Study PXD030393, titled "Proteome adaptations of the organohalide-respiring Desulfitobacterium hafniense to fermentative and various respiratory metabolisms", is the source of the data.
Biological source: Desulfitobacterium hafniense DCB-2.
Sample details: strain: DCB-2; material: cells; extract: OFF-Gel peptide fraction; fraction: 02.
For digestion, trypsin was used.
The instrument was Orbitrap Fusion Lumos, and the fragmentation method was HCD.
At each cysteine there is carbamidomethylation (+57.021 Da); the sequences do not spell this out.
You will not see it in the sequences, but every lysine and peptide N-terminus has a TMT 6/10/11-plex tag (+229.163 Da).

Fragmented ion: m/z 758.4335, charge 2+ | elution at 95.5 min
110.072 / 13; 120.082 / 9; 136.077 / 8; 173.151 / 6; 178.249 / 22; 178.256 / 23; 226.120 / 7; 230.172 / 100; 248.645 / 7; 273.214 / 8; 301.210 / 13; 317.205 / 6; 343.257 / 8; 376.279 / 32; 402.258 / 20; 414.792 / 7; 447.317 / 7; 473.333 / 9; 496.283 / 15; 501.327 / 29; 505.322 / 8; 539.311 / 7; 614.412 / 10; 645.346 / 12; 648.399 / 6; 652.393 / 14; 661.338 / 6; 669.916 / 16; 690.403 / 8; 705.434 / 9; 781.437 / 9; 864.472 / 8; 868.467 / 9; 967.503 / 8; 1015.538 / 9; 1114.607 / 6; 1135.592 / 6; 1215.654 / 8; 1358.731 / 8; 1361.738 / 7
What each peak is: immonium F (120.082), whole tag (230.172), a1 (273.214), b1 (301.210), y1 (376.279), b2 (402.258), a3 (473.333), b3 (501.327), y2 (505.322), b4 (648.399), y3 (652.393), y4 (781.437), b6 (864.472), y5 (868.467), y6 (1015.538), y7 (1114.607), y8 (1215.654)
Top candidate: ATVFSEFEK [99%]
PTMs: only the fixed ones
Mass error: +9.1 ppm
Intensity explained: 57%
Backbone bonds with an ion: 8 of 8
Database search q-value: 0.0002
Species: Desulfitobacterium hafniense
Neutral mass: 1514.852 Da
Stretches of unproven order: none